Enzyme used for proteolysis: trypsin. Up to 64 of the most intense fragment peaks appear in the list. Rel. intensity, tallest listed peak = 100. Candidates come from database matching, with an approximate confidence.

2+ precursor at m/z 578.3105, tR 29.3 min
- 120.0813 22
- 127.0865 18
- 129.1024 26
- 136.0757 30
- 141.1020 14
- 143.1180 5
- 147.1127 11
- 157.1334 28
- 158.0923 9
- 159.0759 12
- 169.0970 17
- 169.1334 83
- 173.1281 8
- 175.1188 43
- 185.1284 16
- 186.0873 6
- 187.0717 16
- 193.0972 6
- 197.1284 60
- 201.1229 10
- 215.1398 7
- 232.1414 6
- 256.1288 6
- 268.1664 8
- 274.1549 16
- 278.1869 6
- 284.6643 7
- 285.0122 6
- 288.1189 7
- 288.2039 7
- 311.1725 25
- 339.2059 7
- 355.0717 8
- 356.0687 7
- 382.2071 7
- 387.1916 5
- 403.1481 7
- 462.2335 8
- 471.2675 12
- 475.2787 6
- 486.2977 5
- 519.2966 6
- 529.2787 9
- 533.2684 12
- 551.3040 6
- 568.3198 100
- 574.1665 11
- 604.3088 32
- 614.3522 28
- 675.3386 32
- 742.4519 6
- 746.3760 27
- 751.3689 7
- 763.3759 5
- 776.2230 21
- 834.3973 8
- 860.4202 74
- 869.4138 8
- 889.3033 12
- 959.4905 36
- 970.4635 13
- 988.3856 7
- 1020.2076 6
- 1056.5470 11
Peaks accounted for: 158.0923 is y1-NH3; 169.1334 is a2; 175.1188 is y1; 197.1284 is b2; 278.1869 is b3-H2O; 288.1189 is int TGE; 311.1725 is int PVN; 382.2071 is int PVNA; 462.2335 is y4; 533.2684 is y5; 604.3088 is y6; 675.3386 is y7; 746.3760 is y8; 860.4202 is y9; 959.4905 is y10; 1056.5470 is y11
ID: VPVNAAAATGER (prob. 99%)
Calculated mass: 1154.6044 Da
Precursor mass error: +1.8 ppm
Explained intensity: 43%
From protein: Uncharacterized protein (PTSG_10028, F2UPA7)
Organism: Salpingoeca rosetta
Precursor neutral mass: 1154.606 Da